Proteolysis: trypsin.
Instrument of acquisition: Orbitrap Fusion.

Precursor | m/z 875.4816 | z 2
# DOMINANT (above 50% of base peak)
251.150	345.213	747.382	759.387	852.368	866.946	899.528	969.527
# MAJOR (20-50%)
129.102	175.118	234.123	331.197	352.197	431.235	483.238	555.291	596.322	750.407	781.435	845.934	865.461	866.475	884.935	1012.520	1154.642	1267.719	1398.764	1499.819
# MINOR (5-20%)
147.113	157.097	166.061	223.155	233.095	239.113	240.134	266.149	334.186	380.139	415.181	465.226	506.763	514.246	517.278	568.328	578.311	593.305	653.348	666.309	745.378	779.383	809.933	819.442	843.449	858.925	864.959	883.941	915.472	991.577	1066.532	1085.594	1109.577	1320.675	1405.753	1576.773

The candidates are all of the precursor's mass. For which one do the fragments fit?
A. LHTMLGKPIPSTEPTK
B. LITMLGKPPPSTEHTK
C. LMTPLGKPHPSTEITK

Candidate A. Ion types: b and y; matched: 17 for A, 2 for B and 1 for C.

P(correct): 0.99
Labelled peaks: b2 251.15; y9 969.53; y7 759.39; y3 345.21; b3 352.20; y11 1154.64; b5 596.32; b4 483.24; y14++ 750.41; y13 1398.76; precursor-H2O++ 866.48; y1-H2O 129.10; b7 781.44; y14 1499.82; b8-NH3++ 431.24; y12 1267.72; y15-H2O++ 809.93; b3-H2O 334.19; b13 1405.75; b5-H2O 578.31; b9 991.58; y1 147.11; b4-H2O 465.23; internal HT 239.11; a5 568.33; b6 653.35; a2 223.16; internal PSTE 415.18; internal TM 233.10